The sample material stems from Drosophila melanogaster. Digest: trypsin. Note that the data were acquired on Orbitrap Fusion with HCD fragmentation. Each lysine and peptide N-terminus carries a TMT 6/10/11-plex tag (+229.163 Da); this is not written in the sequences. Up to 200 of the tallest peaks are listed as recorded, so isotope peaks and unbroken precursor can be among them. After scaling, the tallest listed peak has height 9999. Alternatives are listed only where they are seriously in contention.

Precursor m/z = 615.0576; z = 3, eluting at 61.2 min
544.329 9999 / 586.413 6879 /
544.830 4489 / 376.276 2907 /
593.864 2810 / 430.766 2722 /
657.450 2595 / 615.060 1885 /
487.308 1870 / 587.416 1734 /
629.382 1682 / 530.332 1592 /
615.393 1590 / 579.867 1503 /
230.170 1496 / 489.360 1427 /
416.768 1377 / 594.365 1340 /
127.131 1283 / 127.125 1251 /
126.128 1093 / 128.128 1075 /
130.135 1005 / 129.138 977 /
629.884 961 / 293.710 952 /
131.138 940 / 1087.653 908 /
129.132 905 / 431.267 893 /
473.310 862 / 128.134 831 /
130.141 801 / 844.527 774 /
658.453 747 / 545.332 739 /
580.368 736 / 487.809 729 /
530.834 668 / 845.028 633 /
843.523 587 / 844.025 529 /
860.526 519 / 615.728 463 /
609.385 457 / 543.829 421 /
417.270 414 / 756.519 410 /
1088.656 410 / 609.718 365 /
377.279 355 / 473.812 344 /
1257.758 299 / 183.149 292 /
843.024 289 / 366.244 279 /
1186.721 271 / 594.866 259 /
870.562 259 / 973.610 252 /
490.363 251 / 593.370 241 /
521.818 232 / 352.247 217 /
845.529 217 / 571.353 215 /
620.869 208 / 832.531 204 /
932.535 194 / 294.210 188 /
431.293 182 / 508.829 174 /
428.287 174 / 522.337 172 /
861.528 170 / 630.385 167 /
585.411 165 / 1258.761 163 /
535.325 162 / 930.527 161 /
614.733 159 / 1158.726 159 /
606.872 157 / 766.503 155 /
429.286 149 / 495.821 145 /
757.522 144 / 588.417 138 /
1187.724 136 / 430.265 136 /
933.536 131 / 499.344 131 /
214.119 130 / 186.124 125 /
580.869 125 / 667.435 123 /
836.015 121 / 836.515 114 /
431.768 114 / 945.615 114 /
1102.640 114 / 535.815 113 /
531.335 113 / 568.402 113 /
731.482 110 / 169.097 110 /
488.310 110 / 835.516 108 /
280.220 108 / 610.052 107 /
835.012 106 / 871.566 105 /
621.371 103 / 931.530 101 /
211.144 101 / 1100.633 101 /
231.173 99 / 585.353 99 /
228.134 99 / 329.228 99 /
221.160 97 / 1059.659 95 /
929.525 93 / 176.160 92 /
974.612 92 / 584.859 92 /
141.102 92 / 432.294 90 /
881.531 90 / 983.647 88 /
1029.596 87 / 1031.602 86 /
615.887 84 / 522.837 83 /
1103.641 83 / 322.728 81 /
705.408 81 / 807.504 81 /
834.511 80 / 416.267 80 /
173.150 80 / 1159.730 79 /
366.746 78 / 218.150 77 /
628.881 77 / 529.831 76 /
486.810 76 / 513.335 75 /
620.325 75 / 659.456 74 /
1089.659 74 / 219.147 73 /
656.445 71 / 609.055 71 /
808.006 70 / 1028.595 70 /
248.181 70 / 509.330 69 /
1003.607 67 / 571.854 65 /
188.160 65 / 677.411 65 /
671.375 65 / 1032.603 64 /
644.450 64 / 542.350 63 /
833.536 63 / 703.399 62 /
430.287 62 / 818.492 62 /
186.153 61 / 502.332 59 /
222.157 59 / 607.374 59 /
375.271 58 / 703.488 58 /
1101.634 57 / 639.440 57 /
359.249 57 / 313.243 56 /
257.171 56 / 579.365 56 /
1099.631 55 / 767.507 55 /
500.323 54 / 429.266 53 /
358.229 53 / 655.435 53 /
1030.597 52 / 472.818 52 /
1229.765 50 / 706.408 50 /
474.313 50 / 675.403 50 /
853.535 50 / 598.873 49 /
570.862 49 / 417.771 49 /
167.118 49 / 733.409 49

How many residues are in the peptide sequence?
11 residues in total.

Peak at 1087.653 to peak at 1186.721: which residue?
Between the peaks lies a gap of 99.068, matching valine (V), for which the residue mass is 99.068.

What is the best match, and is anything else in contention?
KGSELNVAPLK
Match probability: 0.99

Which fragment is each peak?
tag reporter at 126.128, tag reporter at 127.125, tag reporter at 127.131, tag reporter at 128.128, tag reporter at 128.134, tag reporter at 129.132, tag reporter at 129.138, tag reporter at 130.135, tag reporter at 130.141, tag reporter at 131.138, AP-CO internal at 141.102, AP internal at 169.097, PL-CO internal at 183.149, NV-CO internal at 186.124, PL internal at 211.144, NV internal at 214.119, LN internal at 228.134, intact tag at 230.170, intact tag iso1 at 231.173, y3++ at 293.710, y3++ iso1 at 294.210, b2++ at 322.728, y4++ at 329.228, y1-NH3+ at 359.249, b3++ at 366.244, b3++ iso1 at 366.746, y1+ at 376.276, y1+ iso1 at 377.279, b4++ at 430.766, b4++ iso1 at 431.267, b4++ iso2 at 431.768, b5++ at 487.308, b5++ iso1 at 487.809, b5++ iso2 at 488.310, y2+ at 489.360, y2+ iso1 at 490.363, b6-H2O++ at 535.325, b6-NH3++ at 535.815, b6++ at 544.329, b6++ iso1 at 544.830, b6++ iso2 at 545.332, y3-H2O+ at 568.402, b7-H2O++ at 584.859, b7-NH3++ at 585.353, y3+ at 586.413, y3+ iso1 at 587.416, y3+ iso2 at 588.417, b7++ at 593.864, b7++ iso1 at 594.365, b7++ iso2 at 594.866, prec-H2O+++ at 609.055, prec-NH3+++ at 609.385, prec-NH3+++ iso1 at 609.718, prec-NH3+++ iso2 at 610.052, prec+++ at 615.060, prec+++ iso1 at 615.393, prec+++ iso2 at 615.728, b8-NH3++ at 620.869, b8-NH3++ iso1 at 621.371, y10++ at 628.881, b8++ at 629.382, b8++ iso1 at 629.884, b8++ iso2 at 630.385, y4-H2O+ at 639.440, b2+ at 644.450, y4+ at 657.450, y4+ iso1 at 658.453, y4+ iso2 at 659.456, a3+ at 703.488, b3+ at 731.482, y5+ at 756.519, y5+ iso1 at 757.522, a4+ at 832.531, a4+ iso1 at 833.536, y6-NH3+ at 853.535, b4+ at 860.526, b4+ iso1 at 861.528, y6+ at 870.562, y6+ iso1 at 871.566, a5+ at 945.615, b5+ at 973.610, b5+ iso1 at 974.612, y7+ at 983.647, a6+ at 1059.659, b6+ at 1087.653, b6+ iso1 at 1088.656, b6+ iso2 at 1089.659, a7+ at 1158.726, a7+ iso1 at 1159.730, b7+ at 1186.721, b7+ iso1 at 1187.724, a8+ at 1229.765, b8+ at 1257.758, b8+ iso1 at 1258.761

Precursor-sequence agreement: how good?
Referenced to the computed m/z of 615.0588, the error is -2.0 ppm.

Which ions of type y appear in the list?
y1, y2, y3, y4, y5, y6, y7 and y10.

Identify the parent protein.
Carbonic anhydrase (CAH1, Q9V396), residues 40 to 50.